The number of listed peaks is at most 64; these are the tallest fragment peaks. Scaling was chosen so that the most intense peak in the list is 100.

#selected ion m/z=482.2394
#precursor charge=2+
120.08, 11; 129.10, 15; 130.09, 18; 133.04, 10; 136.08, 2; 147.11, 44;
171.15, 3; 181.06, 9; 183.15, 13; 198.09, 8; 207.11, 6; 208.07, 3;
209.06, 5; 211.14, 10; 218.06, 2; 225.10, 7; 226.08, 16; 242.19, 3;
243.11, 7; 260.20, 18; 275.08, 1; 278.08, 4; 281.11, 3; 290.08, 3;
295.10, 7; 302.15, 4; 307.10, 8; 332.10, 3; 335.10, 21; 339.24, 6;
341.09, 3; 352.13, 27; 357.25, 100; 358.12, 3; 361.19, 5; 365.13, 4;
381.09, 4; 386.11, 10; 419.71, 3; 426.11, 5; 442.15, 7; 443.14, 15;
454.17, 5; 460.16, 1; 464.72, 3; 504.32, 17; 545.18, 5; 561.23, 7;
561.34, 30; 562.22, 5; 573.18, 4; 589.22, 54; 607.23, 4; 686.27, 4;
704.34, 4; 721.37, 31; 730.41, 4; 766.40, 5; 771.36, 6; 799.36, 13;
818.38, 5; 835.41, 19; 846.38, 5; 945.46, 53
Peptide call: QNC(cam)GFPLK (99%)
Formula: C42H66N12O12S | Calculated monoisotopic mass: 962.4644 Da | Precursor error: -0.1 ppm | Bond coverage: 7 of 7 | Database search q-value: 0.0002 | Observed mass: 962.464 Da
Peak identities:
120.08,imm. F
129.10,y1-H2O
130.09,y1-NH3
133.04,imm. C(cam)
147.11,y1
183.15,int(PL-CO)
211.14,int(PL)
218.06,int(C(cam)G)
225.10,b2-H2O
226.08,b2-NH3
242.19,y2-H2O
243.11,b2
260.20,y2
275.08,int(NC(cam))
302.15,int(GFP)
332.10,int(NC(cam)G)
339.24,y3-H2O
357.25,y3
361.19,y6++
365.13,int(C(cam)GF)
386.11,b3-NH3
442.15,b4-H2O
443.14,b4-NH3
460.16,b4
504.32,y4
561.34,y5
589.22,b5-H2O
607.23,b5
686.27,b6-H2O
704.34,y6-NH3
721.37,y6
799.36,b7-H2O
818.38,y7-NH3
835.41,y7

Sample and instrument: Species listed for the study: Spodoptera frugiperda and Trichoplusia ni. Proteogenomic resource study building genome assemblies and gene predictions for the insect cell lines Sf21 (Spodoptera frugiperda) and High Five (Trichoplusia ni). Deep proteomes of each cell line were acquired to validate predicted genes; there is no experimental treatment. Experimental condition: strain: High Five; material: cells; extract: tryptic peptides, high pH reversed-phase prefractionated; method: MaxQuant Andromeda peak list, HCD FTMS. Protease: trypsin. Charge deconvolution was applied to those fragments whose charge was readable.